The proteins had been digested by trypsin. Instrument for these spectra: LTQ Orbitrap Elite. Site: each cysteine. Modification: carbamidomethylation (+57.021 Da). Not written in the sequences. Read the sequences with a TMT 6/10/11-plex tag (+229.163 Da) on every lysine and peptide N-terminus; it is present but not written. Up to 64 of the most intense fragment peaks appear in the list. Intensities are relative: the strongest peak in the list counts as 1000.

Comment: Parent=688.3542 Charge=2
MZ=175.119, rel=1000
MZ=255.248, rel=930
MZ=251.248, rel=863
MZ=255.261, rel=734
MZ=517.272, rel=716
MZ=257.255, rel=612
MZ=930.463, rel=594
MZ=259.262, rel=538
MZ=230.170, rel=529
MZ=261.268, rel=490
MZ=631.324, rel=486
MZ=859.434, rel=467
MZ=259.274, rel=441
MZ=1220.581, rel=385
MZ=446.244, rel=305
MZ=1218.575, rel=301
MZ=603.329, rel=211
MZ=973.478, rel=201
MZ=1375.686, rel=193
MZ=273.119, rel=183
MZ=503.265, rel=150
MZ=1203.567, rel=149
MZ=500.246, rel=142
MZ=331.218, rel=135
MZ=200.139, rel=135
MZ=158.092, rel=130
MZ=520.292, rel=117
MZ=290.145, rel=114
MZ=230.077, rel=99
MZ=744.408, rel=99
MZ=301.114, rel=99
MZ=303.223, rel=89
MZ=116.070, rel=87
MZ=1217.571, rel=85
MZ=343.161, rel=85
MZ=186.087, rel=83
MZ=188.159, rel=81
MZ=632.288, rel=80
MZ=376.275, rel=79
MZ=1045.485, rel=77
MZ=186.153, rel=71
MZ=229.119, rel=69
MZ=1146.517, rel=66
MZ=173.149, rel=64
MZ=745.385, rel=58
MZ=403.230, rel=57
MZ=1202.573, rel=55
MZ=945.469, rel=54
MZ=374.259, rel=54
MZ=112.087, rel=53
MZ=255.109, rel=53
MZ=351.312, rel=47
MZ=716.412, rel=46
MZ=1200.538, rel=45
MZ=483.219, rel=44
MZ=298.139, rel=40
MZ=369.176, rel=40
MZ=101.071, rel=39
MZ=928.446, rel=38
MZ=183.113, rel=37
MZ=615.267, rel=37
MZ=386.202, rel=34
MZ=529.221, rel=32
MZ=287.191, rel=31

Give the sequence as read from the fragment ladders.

In neutral form, the 2+ precursor at m/z 688.3542 has a mass of 1374.694 Da.

y ladder from the C-terminus, baseline water + proton = 19.018:
y1 175.119: +156.101 = R
y2 290.145: +115.026 = D
y3 403.230: +113.085 = L/I
y4 517.272: +114.042 = N
y6 745.385: +228.113 = a gap (could be D + L/I, or E + V, or M + P, in either order)
y8 930.463: +185.078 = a gap (could be A + N, or G + Q, in either order)
y9 1045.485: +115.022 = D
From the last y ion up to MH+: 330.22 = T with the terminal +229.16

Reading from the N-terminal end, the b series starts at a proton (1.007):
b1 331.218: +330.211 = T with the terminal +229.16
b2 446.244: +115.026 = D
b3 503.265: +57.021 = G
b4 631.324: +128.059 = Q
b5 744.408: +113.084 = L/I
b6 859.434: +115.026 = D
b7 973.478: +114.044 = N
Last b ion to MH+ minus water: 384.21 = a gap, left open

TDGQLDNIDR, calculated mass 1374.694 Da, is the peptide that was matched. The ladders do not distinguish L from I.

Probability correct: 0.99
Annotated peaks:
175.119  y1
517.272  y4
930.463  y8
230.170  cleaved tag
631.324  b4
859.434  b6
446.244  b2
603.329  a4
973.478  b7
273.119  y2-NH3
503.265  b3
500.246  y4-NH3
331.218  b1
158.092  y1-NH3
290.145  y2
744.408  b5
301.114  internal DGQ
303.223  a1
343.161  internal LDN
1045.485  y9
745.385  y6
403.230  y3
112.087  immonium R-NH3
716.412  a5
101.071  immonium Q
615.267  y5-NH3
386.202  y3-NH3